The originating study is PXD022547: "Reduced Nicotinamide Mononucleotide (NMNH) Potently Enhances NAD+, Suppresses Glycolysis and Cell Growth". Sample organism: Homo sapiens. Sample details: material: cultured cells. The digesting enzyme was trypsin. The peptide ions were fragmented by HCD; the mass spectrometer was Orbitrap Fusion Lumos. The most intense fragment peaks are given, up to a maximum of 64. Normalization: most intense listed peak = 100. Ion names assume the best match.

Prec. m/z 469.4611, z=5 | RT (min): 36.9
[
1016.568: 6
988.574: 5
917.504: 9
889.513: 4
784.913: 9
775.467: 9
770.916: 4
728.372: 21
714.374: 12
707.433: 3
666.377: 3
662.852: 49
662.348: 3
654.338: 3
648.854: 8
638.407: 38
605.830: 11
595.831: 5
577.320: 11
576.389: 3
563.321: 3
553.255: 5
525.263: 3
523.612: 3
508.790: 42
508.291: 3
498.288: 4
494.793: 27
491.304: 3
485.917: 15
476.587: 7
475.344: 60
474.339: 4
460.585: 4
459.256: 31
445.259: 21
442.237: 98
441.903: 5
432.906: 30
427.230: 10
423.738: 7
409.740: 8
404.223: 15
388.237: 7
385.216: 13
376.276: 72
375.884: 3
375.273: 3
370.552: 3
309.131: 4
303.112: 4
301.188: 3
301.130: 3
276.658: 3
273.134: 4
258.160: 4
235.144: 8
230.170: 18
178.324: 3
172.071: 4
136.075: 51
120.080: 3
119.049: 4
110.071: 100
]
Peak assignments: y1 = 376.276 | y2 = 475.344 | y3 = 638.407 | y4 = 775.467 | y4++ = 388.237 | y8++ = 595.831 | b2++ = 258.160 | b5++ = 423.738 | b6 = 917.504 | b6++ = 459.256 | b7 = 1016.568 | b7++ = 508.790 | b8++ = 577.320 | b8+++ = 385.216 | b9++ = 605.830 | b9+++ = 404.223 | b10++ = 662.852 | b10+++ = 442.237 | b11++ = 728.372 | b11+++ = 485.917 | b12++ = 784.913 | b12+++ = 523.612 | b2-NH3 = 498.288 | b4-NH3 = 666.377 | b10-NH3++ = 654.338 | a6 = 889.513 | a7 = 988.574 | internal-GN = 172.071 | internal-HY-CO = 273.134 | internal-HY = 301.130 | internal-GNM = 303.112 | internal-HGN = 309.131 | imm. H = 110.071 | imm. Y = 136.075 | intact tag = 230.170
Proposed peptide: (tmt)-ERPAYAVHGNMLHYVK(tmt) [almost certain, 99%]
PTMs: a TMT 6/10/11-plex tag on the N-terminus and a TMT 6/10/11-plex tag on K16
Chemical formula: C101[13C]8H169N27[15N]2O26S
Theoretical neutral mass: 2342.2723 Da
Precursor error: -1.4 ppm
Backbone bonds with an ion: 12 of 15
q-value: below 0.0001
Protein match: Coatomer subunit alpha (COPA, P53621)
Species: Homo sapiens
Precursor neutral mass: 2342.269 Da
Residues the ladder does not order: E1-R2, P3-Y5